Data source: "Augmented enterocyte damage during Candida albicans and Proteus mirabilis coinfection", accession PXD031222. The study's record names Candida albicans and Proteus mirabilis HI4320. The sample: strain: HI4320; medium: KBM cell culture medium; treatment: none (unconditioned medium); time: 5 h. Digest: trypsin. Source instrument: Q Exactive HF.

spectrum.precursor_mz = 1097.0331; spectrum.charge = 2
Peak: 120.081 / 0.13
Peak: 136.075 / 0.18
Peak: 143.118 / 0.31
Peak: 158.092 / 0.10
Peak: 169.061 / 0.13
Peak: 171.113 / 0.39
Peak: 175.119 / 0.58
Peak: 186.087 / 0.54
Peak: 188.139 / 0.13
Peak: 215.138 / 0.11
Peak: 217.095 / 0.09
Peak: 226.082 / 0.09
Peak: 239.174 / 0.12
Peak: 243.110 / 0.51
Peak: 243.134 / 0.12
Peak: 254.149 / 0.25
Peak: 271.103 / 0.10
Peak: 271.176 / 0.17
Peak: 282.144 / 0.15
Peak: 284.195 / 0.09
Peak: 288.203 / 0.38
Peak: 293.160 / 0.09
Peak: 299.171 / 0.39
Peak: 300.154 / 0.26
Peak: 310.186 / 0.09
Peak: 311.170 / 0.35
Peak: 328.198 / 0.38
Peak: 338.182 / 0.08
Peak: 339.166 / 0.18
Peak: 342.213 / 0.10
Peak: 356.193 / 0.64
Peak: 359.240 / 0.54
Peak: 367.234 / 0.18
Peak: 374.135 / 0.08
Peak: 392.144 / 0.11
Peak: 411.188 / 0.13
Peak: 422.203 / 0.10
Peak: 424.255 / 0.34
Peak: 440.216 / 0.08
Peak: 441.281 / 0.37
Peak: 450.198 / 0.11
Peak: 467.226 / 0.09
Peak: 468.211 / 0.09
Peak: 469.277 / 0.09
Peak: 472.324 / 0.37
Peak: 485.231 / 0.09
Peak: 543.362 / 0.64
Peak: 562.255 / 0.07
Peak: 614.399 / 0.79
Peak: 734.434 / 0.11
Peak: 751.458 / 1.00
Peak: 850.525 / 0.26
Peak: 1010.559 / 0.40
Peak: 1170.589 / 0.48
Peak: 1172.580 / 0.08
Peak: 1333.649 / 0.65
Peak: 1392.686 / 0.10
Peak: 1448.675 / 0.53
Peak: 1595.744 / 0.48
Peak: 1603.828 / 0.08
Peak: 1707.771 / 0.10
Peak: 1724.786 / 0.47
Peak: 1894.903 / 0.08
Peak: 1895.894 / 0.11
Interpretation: IGQGIEFDYC(cam)C(cam)VHAALALR
Certainty: 0.99
Precursor error: +0.4 ppm
Intensity explained: 81%
Backbone bonds with an ion: 17 of 18
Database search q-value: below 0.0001
Protein match: Carbamoyl phosphate synthase large chain (carB, B4F2U1)
Neutral mass: 2192.052 Da
Residues whose order the peaks leave open: I1-G2
Peak annotations:
  120.081 imm F
  136.075 imm Y
  143.118 a(2)
  158.092 y(1)-NH3
  171.113 b(2)
  175.119 y(1)
  186.087 int GQ
  215.138 int IE-CO
  243.110 int GQG
  243.134 int IE
  271.176 a(3)
  282.144 b(3)-NH3
  288.203 y(2)
  299.171 b(3)
  300.154 int GIE
  328.198 a(4)
  338.182 b(4)-H2O
  339.166 b(4)-NH3
  342.213 y(3)-NH3
  356.193 b(4)
  359.240 y(3)
  374.135 int EFD-H2O
  392.144 int EFD
  441.281 a(5)
  469.277 b(5)
  472.324 y(4)
  543.362 y(5)
  614.399 y(6)
  734.434 y(7)-NH3
  751.458 y(7)
  850.525 y(8)
  1010.559 y(9)
  1170.589 y(10)
  1333.649 y(11)
  1448.675 y(12)
  1595.744 y(13)
  1707.771 y(14)-NH3
  1724.786 y(14)
  1894.903 y(16)
  1895.894 y(16)+i